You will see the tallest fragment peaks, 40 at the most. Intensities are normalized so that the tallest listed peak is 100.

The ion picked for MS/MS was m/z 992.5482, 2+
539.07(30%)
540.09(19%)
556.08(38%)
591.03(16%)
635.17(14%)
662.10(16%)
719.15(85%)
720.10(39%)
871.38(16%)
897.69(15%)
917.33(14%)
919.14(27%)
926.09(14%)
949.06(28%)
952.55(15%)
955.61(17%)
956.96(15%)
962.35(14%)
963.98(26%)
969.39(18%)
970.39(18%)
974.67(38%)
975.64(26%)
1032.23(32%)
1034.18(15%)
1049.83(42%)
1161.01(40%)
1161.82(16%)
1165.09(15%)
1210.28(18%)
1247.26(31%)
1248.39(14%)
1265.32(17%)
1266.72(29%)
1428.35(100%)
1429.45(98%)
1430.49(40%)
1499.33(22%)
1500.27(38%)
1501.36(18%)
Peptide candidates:
1. SAVNIAPWILTVGASTIDR | 75%
Fragment assignments: 539.07 [b(6)-NH3]; 556.08 [b(6)]; 591.03 [y(5)]; 635.17 [b(7)-H2O]; 662.10 [y(6)]; 719.15 [y(7)]; 720.10 [y(7) iso1]; 919.14 [y(9)]; 949.06 [y(18)(2+)]; 1032.23 [y(10)]; 1265.32 [b(12)]; 1428.35 [y(13)]; 1429.45 [y(13) iso1]; 1499.33 [y(14)]

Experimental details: Enzymatic digestion was performed using trypsin. Spectra were acquired by CID fragmentation. Fragment m/z values are accurate only to about 0.5.